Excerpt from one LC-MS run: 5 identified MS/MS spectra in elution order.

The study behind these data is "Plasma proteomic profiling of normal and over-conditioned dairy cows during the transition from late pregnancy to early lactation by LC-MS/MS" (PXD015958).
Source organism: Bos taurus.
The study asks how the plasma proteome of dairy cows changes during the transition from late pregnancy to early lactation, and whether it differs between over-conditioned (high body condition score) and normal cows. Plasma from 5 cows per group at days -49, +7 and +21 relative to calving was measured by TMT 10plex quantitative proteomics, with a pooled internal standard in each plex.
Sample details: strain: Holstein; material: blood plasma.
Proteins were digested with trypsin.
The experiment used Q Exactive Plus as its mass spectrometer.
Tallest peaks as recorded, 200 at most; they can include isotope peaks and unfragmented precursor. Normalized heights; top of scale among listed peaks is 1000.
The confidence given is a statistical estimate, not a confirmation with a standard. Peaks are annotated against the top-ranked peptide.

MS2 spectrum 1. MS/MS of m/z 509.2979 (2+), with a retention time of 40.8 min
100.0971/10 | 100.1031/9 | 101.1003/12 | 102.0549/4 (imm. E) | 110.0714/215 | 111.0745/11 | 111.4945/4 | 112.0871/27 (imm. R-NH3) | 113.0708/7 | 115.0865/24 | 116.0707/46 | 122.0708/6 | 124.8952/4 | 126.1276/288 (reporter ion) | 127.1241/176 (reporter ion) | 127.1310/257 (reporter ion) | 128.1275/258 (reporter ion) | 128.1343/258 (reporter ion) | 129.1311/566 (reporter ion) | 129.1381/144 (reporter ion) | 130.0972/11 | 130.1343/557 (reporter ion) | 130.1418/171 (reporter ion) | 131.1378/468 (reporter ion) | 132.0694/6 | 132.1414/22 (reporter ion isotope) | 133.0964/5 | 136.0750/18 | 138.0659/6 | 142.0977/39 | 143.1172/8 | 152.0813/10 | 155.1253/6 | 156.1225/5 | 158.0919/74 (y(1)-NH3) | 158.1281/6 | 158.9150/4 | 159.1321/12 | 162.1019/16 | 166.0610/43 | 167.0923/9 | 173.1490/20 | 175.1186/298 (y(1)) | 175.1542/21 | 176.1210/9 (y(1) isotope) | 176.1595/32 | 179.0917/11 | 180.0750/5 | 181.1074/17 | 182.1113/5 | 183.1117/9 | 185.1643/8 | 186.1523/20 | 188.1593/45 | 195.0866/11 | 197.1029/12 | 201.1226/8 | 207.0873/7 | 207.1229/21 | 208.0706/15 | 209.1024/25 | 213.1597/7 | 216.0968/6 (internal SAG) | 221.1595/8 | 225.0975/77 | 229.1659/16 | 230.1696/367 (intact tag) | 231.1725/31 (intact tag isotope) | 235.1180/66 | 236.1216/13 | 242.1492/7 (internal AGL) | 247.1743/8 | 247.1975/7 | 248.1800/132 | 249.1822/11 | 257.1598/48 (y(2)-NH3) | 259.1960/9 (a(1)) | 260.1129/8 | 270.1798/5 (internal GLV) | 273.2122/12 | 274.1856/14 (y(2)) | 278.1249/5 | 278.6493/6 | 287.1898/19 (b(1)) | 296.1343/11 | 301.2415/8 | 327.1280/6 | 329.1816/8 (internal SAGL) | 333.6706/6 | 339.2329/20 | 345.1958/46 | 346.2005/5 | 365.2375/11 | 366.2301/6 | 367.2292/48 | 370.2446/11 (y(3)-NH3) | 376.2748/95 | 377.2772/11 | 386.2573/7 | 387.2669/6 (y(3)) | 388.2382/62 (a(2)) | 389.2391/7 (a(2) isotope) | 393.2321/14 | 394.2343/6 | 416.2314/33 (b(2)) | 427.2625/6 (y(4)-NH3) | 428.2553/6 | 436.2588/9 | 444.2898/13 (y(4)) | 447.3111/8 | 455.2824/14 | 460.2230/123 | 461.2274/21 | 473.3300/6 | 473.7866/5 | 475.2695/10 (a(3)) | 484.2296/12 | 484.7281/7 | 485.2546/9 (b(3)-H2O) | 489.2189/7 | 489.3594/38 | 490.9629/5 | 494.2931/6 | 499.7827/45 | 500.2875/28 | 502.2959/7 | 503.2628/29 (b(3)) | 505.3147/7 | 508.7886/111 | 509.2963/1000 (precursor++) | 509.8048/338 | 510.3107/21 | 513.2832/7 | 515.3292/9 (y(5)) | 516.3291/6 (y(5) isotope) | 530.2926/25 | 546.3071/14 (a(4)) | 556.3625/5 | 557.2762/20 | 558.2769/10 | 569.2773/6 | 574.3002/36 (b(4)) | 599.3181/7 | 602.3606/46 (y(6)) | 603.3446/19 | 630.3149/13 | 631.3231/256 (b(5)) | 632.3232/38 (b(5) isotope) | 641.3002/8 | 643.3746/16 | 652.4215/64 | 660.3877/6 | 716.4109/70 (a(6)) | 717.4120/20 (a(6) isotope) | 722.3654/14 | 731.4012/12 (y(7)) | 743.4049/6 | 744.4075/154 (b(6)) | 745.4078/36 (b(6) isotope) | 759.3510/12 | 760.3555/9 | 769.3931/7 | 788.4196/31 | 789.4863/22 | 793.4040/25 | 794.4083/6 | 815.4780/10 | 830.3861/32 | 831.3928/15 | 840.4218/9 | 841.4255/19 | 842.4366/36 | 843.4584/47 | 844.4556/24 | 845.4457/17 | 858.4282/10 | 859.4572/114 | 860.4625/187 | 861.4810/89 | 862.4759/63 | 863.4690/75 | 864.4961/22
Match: (+229.16)-GESAGLVR
Match probability: 0.99
Alternatives: none close
Calculated monoisotopic mass: 1016.5817 Da; Bonds covered: 7 of 7; Protein: Inter-alpha-trypsin inhibitor heavy chain H4 (ITIH4, Q3T052)

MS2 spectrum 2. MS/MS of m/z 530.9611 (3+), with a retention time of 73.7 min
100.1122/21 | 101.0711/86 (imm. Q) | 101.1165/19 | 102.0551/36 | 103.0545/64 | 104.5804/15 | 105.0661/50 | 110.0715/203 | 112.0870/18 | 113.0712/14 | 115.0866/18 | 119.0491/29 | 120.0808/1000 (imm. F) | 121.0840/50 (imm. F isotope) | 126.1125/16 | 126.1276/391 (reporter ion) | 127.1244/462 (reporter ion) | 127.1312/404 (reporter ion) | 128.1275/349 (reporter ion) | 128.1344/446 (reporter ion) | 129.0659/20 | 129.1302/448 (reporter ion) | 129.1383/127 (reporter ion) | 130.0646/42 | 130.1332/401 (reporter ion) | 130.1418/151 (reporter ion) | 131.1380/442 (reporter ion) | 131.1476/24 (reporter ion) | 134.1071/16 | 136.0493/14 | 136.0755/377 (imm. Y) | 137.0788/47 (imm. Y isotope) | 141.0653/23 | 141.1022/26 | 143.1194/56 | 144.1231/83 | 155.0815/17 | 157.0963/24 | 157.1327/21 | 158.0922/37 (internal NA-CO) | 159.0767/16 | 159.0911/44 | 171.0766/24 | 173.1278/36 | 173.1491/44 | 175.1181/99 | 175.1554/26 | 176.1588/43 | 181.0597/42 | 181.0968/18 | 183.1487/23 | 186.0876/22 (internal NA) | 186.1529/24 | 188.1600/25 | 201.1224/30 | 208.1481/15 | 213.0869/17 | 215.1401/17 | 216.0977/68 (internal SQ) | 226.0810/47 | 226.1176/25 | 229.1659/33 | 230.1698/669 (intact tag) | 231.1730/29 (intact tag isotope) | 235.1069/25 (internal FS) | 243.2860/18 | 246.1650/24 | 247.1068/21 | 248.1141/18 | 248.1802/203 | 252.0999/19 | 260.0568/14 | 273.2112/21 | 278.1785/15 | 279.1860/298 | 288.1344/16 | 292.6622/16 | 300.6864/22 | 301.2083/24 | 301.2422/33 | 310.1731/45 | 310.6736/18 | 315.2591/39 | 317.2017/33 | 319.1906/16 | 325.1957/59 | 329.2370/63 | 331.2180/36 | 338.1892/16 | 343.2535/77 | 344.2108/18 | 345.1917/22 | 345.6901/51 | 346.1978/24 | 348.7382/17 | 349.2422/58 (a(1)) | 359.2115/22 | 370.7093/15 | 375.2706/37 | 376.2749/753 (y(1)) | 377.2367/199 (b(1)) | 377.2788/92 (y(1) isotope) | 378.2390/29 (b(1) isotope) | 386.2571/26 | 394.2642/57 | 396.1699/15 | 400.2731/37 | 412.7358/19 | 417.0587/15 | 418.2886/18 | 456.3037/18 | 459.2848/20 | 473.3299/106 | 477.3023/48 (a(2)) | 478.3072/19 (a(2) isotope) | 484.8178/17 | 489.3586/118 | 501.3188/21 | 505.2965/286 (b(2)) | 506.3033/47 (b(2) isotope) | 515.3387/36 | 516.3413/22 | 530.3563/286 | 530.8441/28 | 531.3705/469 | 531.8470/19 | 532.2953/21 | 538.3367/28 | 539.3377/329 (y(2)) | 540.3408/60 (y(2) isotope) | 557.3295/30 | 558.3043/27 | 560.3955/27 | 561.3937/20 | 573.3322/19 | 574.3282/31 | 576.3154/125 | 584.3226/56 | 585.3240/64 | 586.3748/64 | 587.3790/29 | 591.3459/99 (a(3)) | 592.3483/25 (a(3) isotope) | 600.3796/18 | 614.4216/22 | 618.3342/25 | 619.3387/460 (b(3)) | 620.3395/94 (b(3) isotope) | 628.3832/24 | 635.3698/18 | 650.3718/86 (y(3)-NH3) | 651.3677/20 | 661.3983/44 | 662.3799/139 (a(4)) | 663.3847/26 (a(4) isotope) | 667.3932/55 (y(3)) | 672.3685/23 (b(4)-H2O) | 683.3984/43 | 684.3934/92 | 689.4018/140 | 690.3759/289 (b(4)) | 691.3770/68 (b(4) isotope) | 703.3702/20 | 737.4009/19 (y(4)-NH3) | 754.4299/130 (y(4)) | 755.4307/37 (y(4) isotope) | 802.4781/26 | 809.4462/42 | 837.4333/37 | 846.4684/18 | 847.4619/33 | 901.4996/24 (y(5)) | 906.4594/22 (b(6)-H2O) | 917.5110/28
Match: (+229.16)-FQNAFSQYK(+229.16)
Match probability: 0.99
Alternatives: none close
Calculated monoisotopic mass: 1589.8608 Da; Bonds covered: 8 of 8

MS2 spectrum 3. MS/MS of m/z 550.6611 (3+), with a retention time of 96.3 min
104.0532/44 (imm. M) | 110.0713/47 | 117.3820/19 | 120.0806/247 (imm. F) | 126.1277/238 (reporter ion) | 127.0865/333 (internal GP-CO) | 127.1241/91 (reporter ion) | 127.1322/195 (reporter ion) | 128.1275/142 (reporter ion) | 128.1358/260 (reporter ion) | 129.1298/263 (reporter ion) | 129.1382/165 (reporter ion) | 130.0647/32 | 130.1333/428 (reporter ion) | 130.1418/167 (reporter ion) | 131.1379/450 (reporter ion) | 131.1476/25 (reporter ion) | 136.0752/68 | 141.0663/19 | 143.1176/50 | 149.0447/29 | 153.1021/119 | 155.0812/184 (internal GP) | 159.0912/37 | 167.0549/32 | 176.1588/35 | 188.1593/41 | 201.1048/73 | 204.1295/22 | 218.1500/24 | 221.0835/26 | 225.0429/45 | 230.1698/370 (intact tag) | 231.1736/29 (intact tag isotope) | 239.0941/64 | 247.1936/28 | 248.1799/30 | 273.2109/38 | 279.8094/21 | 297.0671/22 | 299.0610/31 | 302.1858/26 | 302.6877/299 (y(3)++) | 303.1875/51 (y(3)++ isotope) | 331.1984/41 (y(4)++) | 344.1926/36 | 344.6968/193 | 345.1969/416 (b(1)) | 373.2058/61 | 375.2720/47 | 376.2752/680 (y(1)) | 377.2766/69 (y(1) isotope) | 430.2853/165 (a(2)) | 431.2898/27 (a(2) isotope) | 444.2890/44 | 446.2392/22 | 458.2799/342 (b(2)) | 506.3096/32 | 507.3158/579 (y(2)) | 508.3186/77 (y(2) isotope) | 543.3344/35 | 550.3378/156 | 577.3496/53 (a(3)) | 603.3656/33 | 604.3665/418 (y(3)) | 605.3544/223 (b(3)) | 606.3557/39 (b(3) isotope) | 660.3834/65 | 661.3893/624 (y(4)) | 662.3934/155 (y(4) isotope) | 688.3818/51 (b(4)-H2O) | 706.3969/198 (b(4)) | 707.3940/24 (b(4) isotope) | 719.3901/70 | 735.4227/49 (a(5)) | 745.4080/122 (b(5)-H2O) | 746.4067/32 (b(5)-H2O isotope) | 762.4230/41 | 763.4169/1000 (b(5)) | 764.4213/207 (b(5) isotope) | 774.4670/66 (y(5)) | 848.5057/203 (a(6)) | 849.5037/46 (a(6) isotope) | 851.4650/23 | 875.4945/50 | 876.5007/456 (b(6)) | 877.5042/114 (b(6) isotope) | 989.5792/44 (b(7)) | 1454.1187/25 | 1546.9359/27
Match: (+229.16)-DIFTGLIGPMK(+229.16)
Match probability: 0.99
Alternatives: none close
Calculated monoisotopic mass: 1648.9628 Da; Bonds covered: 10 of 10; Protein: ferroxidase (CP, A0A3Q1NJB1)

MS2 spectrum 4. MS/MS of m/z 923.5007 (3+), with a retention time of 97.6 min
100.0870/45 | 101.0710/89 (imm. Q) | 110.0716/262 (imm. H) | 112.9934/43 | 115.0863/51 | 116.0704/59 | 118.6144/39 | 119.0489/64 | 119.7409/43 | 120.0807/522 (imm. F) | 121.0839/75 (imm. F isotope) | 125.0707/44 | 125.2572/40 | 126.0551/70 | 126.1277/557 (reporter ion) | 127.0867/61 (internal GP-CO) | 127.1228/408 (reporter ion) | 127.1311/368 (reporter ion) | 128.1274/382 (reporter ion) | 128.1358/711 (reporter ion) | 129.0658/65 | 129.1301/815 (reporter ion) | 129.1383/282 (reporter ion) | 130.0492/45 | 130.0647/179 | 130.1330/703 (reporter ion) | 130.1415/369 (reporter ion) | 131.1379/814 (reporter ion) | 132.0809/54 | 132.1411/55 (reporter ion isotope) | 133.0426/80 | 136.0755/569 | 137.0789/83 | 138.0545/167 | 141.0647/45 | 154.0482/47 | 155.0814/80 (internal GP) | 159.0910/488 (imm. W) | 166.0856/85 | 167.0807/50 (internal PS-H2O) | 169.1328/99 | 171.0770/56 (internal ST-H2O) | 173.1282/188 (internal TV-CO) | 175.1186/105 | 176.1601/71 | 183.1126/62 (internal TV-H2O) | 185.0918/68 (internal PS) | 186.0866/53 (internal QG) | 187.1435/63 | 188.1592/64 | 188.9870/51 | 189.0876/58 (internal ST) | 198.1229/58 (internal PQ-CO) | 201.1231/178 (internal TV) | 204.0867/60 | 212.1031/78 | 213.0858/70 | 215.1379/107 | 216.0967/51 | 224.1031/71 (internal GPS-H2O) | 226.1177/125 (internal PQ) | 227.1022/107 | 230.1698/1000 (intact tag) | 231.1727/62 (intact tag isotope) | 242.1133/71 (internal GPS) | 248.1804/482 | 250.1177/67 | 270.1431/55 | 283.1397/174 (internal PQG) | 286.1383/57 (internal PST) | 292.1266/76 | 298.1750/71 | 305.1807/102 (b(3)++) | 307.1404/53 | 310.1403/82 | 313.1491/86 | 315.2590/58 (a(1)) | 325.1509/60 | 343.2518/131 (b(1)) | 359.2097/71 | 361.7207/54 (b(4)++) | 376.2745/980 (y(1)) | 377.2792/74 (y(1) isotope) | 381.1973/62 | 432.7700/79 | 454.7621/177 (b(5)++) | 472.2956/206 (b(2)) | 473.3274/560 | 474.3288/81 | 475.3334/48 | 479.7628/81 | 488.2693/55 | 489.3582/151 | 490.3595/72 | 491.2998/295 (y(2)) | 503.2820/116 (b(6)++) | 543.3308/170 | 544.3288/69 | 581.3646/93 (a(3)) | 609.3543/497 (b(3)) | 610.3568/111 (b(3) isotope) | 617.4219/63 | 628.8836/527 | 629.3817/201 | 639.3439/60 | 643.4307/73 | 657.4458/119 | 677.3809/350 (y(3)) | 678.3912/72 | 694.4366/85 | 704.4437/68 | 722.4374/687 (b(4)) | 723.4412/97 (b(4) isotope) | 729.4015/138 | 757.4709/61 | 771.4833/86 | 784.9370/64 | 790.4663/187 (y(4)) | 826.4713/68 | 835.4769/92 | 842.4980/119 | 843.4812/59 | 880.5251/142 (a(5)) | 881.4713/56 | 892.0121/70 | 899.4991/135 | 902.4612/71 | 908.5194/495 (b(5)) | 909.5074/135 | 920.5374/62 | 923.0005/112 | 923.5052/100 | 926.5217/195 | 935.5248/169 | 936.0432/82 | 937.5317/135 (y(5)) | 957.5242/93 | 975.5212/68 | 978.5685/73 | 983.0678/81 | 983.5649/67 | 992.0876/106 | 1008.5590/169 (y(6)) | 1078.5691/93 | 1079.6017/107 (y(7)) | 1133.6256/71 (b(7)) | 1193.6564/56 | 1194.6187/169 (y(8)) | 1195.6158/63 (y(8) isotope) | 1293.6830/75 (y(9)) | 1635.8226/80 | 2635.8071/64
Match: (+229.16)-IEHLWPQGPSTVDAAFLWDK(+229.16)
Match probability: 0.99
Alternatives: none close
Calculated monoisotopic mass: 2767.4739 Da; Bonds covered: 16 of 19; Protein: Hemopexin (HPX, Q3SZV7)

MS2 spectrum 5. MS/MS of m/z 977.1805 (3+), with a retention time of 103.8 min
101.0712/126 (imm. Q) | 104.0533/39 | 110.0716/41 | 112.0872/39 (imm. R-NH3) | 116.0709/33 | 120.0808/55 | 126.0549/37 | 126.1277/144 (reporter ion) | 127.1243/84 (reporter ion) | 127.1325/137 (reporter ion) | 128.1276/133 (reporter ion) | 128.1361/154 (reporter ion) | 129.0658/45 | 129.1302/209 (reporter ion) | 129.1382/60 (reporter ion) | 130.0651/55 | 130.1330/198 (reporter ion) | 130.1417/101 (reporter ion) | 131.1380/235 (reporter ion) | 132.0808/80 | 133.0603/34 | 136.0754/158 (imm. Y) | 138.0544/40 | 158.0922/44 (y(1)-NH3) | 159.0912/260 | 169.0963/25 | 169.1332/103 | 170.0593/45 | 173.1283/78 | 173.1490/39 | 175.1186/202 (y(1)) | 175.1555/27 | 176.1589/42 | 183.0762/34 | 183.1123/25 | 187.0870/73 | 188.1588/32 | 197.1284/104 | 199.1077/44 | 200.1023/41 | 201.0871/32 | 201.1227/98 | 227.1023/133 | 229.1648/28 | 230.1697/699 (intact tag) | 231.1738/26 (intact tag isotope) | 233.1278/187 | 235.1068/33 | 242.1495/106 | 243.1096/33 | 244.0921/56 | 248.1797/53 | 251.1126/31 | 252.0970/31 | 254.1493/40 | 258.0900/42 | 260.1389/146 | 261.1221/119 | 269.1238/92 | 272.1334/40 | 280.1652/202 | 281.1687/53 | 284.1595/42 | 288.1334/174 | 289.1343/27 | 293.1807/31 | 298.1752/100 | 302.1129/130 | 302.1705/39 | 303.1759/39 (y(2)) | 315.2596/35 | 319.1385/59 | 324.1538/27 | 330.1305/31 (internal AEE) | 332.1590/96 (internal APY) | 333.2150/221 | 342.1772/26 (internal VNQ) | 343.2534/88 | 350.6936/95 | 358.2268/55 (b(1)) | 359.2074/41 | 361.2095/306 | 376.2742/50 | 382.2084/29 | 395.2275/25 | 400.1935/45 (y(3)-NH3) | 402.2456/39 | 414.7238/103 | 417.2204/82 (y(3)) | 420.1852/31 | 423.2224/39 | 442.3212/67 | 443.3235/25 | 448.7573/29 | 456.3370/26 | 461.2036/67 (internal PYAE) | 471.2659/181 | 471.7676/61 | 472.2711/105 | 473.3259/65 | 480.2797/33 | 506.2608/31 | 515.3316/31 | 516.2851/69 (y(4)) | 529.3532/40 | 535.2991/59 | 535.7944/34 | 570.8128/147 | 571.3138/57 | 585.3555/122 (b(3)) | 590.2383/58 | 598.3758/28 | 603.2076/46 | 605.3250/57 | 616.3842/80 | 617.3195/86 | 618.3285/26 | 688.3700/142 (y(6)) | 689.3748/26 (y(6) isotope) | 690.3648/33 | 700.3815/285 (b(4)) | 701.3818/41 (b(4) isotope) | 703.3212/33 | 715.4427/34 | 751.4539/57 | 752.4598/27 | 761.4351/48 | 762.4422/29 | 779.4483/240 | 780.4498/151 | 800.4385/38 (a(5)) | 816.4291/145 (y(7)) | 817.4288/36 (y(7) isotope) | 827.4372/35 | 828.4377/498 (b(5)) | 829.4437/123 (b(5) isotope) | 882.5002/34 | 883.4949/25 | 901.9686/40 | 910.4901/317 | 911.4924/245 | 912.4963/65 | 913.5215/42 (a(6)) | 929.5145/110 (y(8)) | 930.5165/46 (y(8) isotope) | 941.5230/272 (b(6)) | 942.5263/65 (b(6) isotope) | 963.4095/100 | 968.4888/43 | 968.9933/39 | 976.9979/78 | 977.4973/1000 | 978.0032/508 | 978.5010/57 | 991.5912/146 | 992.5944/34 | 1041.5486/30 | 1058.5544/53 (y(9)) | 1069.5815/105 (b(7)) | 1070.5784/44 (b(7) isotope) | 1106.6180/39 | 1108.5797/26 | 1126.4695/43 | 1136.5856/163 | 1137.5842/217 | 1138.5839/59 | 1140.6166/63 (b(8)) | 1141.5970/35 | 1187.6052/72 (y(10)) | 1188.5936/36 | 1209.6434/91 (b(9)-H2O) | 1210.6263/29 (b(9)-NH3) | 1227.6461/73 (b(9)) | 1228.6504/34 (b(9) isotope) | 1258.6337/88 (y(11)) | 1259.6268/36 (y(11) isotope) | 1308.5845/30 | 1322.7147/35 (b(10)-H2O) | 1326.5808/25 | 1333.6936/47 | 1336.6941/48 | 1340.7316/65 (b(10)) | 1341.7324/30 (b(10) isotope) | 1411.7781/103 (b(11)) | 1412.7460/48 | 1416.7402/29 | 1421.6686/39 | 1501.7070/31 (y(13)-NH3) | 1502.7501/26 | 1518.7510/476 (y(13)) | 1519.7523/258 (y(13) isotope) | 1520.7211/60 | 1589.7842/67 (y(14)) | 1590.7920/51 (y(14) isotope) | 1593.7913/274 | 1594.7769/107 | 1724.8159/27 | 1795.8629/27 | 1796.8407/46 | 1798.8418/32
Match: (+229.16)-QNLDQLQASLAPYAEELQATVNQR
Match probability: 0.99
Alternatives: none close
Calculated monoisotopic mass: 2928.5144 Da; Bonds covered: 20 of 23; Protein: Apolipoprotein A-IV (APOA4, Q32PJ2)
Probable second peptide in the scan: (+229.16)-MPC(+57.02)TEDYLSLILNR, charge 2, m/z 977.50; its peaks: y(3) 402.2456, y(4) 515.3316, y(6) 715.4427, b(6) 963.4095, y(8) 991.5912, y(9) 1106.6180, b(7) 1126.4695, b(9) 1326.5808, y(13) 1593.7913